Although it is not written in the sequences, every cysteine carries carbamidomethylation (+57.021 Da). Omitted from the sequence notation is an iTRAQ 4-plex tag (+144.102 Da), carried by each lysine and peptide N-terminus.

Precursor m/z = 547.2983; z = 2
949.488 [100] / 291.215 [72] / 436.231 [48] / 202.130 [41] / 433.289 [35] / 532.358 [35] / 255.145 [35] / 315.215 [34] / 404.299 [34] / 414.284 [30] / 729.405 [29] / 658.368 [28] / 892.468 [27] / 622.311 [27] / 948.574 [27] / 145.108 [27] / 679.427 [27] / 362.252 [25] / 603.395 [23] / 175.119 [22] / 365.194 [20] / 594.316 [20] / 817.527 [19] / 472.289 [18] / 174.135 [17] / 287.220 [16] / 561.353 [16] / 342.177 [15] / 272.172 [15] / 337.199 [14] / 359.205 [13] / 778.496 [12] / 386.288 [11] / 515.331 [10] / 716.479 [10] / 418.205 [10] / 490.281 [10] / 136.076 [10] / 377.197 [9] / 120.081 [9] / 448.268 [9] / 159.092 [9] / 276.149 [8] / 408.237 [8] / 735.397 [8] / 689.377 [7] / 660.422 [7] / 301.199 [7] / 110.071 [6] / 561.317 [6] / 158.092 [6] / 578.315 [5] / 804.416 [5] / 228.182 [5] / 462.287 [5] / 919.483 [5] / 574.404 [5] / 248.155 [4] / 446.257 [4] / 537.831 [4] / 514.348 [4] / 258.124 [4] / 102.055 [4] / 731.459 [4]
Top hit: GYAWISPR
Probability: 99%
Chemical formula: C49[13C]3H76N13[15N]O12 | Calculated mass: 1092.5838 Da | Share of listed intensity explained: 41% | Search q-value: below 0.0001 | Order not fixed by the main ion series: none
What each peak is:
  136.076 Imm-Y
  145.108 cleaved tag
  158.092 y1-17
  159.092 Imm-W
  174.135 a1
  175.119 y1
  202.130 b1
  255.145 y2-17
  272.172 y2
  337.199 a2
  342.177 y3-17
  359.205 y3
  365.194 b2
  408.237 a3
  436.231 b3
  472.289 y4
  594.316 a4
  622.311 b4
  658.368 y5
  729.405 y6
  735.397 b5
  804.416 b6-18
  892.468 y7
  919.483 b7

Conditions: The sample comes from Mus musculus. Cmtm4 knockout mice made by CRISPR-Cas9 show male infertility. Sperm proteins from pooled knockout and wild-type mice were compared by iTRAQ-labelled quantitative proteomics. Sample details: material: sperm; itraq mix: Cmtm4 knockout and wild type. The peptides come from proteins digested with trypsin. Acquired on Q Exactive.